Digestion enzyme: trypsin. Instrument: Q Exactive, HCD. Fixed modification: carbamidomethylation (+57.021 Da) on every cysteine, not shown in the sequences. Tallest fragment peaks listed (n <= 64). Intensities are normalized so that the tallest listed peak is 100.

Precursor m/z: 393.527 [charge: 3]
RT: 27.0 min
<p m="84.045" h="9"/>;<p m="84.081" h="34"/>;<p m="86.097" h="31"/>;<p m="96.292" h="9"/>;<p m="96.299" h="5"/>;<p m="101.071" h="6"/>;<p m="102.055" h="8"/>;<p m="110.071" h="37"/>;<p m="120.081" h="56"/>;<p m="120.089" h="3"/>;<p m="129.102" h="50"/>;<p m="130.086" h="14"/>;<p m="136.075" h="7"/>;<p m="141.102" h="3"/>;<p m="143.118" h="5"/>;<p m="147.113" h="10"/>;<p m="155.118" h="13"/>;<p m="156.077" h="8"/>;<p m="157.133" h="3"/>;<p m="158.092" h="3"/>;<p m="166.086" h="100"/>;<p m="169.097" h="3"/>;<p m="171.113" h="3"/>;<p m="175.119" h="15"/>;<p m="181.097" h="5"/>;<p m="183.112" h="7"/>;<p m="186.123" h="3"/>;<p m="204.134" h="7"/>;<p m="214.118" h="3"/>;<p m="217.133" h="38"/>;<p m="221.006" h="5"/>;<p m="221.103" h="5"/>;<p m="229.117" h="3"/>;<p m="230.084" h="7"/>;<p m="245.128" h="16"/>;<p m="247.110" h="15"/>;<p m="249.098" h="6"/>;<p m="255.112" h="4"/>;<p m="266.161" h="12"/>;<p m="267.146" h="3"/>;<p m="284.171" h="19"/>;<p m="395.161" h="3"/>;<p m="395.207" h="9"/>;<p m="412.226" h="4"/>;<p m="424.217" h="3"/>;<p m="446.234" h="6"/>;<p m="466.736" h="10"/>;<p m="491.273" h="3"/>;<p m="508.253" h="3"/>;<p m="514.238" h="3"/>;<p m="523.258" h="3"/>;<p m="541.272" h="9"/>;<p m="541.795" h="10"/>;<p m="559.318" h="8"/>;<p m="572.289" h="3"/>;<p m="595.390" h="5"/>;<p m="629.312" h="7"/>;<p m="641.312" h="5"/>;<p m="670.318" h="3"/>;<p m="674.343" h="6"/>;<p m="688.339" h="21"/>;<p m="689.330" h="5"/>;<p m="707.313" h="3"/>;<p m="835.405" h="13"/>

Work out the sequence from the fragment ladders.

Precursor m/z 393.527 at 3+ works out to 1177.559 Da neutral mass.

y ladder from the C-terminus, baseline water + proton = 19.018:
y1 147.113: +128.095 = K
y2 284.171: +137.058 = H
y3 412.226: +128.055 = Q
y4 541.272: +129.046 = E
y5 688.339: +147.067 = F
y6 835.405: +147.066 = F
MH+ exceeds the last y ion by 343.16, corresponding to residues left unassigned

Combined: [gap 343.16]FFEQHK. These steps give only the mass of each gap.

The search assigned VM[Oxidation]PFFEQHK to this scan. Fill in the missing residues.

343.16 Da is VM[Oxidation]P, whose residues add up to 343.157.
The whole peptide comes to 1177.559 Da, against 1177.559 measured.

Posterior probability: 0.99
Fragment matches: E-H2O immonium = 84.045; K-NH3 immonium = 84.081; Q immonium = 101.071; E immonium = 102.055; H immonium = 110.071; F immonium = 120.081; y1-H2O = 129.102; y1-NH3 = 130.086; y1 = 147.113; b2-CH4SO = 183.112; b2 = 247.110; y2-H2O = 266.161; y2-NH3 = 267.146; y2 = 284.171; y3-NH3 = 395.207; y3 = 412.226; y7²⁺ = 466.736; y4-H2O = 523.258; y4 = 541.272; y5 = 688.339; y6 = 835.405